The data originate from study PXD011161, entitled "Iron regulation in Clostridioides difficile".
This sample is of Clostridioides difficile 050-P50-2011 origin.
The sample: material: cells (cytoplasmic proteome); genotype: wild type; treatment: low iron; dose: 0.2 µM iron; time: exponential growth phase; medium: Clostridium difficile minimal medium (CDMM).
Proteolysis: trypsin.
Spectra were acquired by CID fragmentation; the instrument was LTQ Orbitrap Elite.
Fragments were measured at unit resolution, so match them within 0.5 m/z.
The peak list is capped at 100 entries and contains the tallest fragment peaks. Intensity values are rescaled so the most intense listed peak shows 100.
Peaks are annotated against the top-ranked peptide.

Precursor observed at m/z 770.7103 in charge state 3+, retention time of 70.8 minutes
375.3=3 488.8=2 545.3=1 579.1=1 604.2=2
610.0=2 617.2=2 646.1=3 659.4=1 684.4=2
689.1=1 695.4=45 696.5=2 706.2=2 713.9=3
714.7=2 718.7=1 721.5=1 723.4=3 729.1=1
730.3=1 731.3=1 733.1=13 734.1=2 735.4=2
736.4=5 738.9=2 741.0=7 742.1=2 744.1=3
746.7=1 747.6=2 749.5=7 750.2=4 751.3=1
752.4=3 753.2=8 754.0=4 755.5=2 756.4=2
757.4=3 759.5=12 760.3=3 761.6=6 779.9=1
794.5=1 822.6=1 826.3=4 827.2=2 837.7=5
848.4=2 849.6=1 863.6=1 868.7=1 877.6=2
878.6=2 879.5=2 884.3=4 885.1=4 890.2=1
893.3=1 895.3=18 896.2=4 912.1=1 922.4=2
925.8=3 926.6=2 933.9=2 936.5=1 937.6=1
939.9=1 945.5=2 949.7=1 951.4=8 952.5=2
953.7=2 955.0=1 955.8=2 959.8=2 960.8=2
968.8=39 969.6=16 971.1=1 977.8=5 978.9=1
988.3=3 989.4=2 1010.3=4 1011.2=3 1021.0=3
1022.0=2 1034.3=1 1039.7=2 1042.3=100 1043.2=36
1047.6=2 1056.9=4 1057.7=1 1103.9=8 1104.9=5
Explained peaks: 375.3 = b3, 604.2 = y5, 610.0 = y10(2+), 695.4 = y17(3+), 733.1 = y18(3+), 752.4 = b6, 837.7 = y14(2+), 895.3 = y15(2+), 968.8 = y16(2+), 1042.3 = y17(2+)
Top hit: NLFM[+15.9949]DDLQVELKEDVTQEK (very high)
Elemental formula: C99H160N24O37S
Monoisotopic mass: 2309.1097 Da
Intensity explained: 45%
Bond coverage: 8 of 18
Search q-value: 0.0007
Residues the ladder does not order: L7-V9, E10-D14, V15-K19